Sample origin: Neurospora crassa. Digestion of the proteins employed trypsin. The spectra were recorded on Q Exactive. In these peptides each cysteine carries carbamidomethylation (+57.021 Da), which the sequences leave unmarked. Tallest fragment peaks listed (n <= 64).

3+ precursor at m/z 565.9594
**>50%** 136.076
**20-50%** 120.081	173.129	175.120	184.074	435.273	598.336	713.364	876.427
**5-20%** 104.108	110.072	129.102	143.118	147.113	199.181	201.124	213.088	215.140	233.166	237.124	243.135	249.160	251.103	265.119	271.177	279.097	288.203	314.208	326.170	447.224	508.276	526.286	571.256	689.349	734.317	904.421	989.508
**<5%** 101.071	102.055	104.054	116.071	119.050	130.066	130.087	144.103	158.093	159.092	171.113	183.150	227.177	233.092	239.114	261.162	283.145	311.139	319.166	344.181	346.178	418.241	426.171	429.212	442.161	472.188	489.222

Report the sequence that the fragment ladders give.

Taking the precursor at m/z 565.9594 with its charge of 3+, we get a neutral mass of 1694.856 Da.

y ladder, starting at 19.018 for water plus a proton, read from the C-terminus:
y1 175.120: +156.102 = R
y2 288.203: +113.083 = L/I
y3 435.273: +147.070 = F
y4 598.336: +163.063 = Y
y5 713.364: +115.028 = D
y6 876.427: +163.063 = Y
y7 989.508: +113.081 = L/I
End of the y ladder to MH+: 706.36 = a gap of unknown composition

We read the b series from the N-terminus, starting from a proton (1.007):
b2 201.124: +200.117 = a gap that may be L/I + S, or T + V (this step gives no order)
b3 314.208: +113.084 = L/I

Given the precursor mass, the b ion at 314.208 and the y ion at 989.508 break bonds that are 393.15 apart: a gap of unknown composition

Partial sequence: <gap 200.117>L<gap 393.15>LYDYFLR. Read L as L or I.

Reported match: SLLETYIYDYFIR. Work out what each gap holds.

Gap 200.117 -> SL (200.116)
Gap 393.15 -> ETY (393.154)
Calculated mass 1694.856 Da; observed 1694.856 Da.

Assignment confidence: 99%
Identified fragments:
  136.076 imm Y
  598.336 y4
  120.081 imm F
  173.129 a2
  876.427 y6
  713.364 y5
  175.120 y1
  435.273 y3
  201.124 b2
  251.103 internal YD-28
  233.166 internal FI-28
  279.097 internal YD
  326.170 internal LET-18
  237.124 internal TY-28
  243.135 internal LE
  199.181 internal LL-28
  265.119 internal TY
  288.203 y2
  215.140 internal LE-28
  271.177 y2-17
  689.349 b6-18
  526.286 b5-18
  314.208 b3
  989.508 y7
  344.181 internal LET
  442.161 internal YDY
  311.139 internal YF
  102.055 imm E
  158.093 y1-17
  283.145 internal YF-28
  418.241 y3-17
  227.177 internal LL
  261.162 internal FI